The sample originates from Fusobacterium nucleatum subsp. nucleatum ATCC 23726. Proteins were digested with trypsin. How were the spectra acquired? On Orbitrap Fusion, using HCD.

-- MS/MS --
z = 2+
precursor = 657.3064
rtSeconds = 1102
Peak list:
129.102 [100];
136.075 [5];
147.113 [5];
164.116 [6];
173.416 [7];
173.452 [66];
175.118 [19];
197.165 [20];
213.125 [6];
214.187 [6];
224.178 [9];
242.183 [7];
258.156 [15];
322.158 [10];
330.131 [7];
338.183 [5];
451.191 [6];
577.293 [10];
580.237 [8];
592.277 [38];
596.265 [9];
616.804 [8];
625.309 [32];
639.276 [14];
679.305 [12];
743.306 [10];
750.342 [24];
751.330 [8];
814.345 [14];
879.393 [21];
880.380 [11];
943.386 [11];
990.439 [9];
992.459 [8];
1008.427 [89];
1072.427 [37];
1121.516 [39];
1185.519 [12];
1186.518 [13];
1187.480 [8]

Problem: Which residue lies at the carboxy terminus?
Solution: It is arginine (R).

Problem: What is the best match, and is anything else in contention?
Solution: KIEEAYEEM[Oxidation]R - 0.99

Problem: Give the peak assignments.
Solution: 136.08 (Y immonium); 175.12 (y1); 214.19 (a2); 224.18 (b2-H2O); 242.18 (b2); 258.16 (y2-CH4SO); 322.16 (y2); 330.13 (internal EEA); 451.19 (y3); 580.24 (y4); 625.31 (precursor-CH4SO++); 679.31 (y5-CH4SO); 743.31 (y5); 750.34 (y6-CH4SO); 814.35 (y6); 943.39 (y7); 992.46 (b8); 1008.43 (y8-CH4SO); 1072.43 (y8); 1121.52 (y9-CH4SO); 1185.52 (y9); 1186.52 (y9 M+1)